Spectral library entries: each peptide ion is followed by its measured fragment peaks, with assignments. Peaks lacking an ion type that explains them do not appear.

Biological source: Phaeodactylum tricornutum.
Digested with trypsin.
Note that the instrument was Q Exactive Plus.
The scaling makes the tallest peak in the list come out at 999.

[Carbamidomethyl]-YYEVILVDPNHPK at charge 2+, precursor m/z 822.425
129.102, 219 y1-H2O
130.086, 58 y1-NH3
136.075, 296 imm. Y
147.112, 96 y1
193.096, 999 a1
201.122, 53 internal EV-CO
212.102, 38 internal PN
226.154, 53 y2-H2O
229.117, 44 internal EV
244.165, 225 y2
293.112, 100 internal YE
349.160, 223 internal PNH
356.159, 959 a2
381.221, 122 y3
384.153, 418 b2
392.181, 48 internal YEV
464.186, 23 internal DPNH
513.196, 969 b3
575.293, 112 y5-NH3
584.269, 54 a4
592.318, 922 y5
612.263, 558 b4
707.343, 201 y6
725.343, 125 b5
806.413, 181 y7
919.493, 359 y8
1032.580, 316 y9
1131.645, 167 y10
1260.692, 226 y11
1423.748, 38 y12
1424.752, 50 y12+i
ID confidence: probable, 90%